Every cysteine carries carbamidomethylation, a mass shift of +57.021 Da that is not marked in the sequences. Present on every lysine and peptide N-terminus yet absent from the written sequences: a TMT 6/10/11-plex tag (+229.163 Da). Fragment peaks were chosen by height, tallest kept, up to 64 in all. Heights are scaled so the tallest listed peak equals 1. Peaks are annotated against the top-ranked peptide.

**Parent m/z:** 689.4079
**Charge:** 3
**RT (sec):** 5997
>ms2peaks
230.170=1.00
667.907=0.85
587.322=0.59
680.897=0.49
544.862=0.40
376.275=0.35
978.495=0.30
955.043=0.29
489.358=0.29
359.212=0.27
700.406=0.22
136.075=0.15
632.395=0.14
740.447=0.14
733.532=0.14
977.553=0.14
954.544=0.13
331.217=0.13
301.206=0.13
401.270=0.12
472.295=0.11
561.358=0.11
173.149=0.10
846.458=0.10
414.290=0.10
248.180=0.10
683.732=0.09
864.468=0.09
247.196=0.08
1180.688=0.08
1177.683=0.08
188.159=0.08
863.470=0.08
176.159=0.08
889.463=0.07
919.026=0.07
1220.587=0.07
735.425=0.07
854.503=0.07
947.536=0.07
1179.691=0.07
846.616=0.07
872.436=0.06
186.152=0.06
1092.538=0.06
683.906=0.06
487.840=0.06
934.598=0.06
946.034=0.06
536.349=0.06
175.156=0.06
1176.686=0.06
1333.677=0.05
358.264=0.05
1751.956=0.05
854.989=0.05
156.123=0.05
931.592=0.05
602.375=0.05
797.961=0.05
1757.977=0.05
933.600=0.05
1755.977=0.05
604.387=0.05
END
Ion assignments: y1 (376.275); y2 (733.532); y3 (846.616); y4²⁺ (487.840); y5²⁺ (544.862); y6²⁺ (602.375); y7²⁺ (683.906); y8²⁺ (740.447); y9²⁺ (797.961); y10²⁺ (854.503); b1 (359.212); b2 (472.295); b3 (587.322); b4 (700.406); b5 (863.470); b6 (978.495); b7 (1092.538); b8 (1220.587); b9 (1333.677); y1-H2O (358.264); y5-NH3²⁺ (536.349); a1 (331.217); precursor-NH3³⁺ (683.732); imm Y (136.075); cleaved tag (230.170)
Putative peptide: ELDLYDNQIKK
Confidence in the match: confident
Other candidates: -
Modified residues: only the fixed ones
Chemical formula: C85[13C]12H159N18[15N]3O27
Mass error: -0.4 ppm
Explained intensity: 50%
Cleavages seen: 10 of 10
Protein's organism: Mus musculus
Observed mass: 2065.202 Da
Residues the ladder does not order: none

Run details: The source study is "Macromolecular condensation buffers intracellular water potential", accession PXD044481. The analysed material came from Mus musculus. Sample conditions: material: primary lung fibroblasts; tmt channels: control, hypoosmotic, hyperosmotic, low temperature, high temperature (duplicates) mixed in one run. Proteins were proteolysed with trypsin. The mass spectrometer used was Q Exactive, with HCD as the fragmentation method.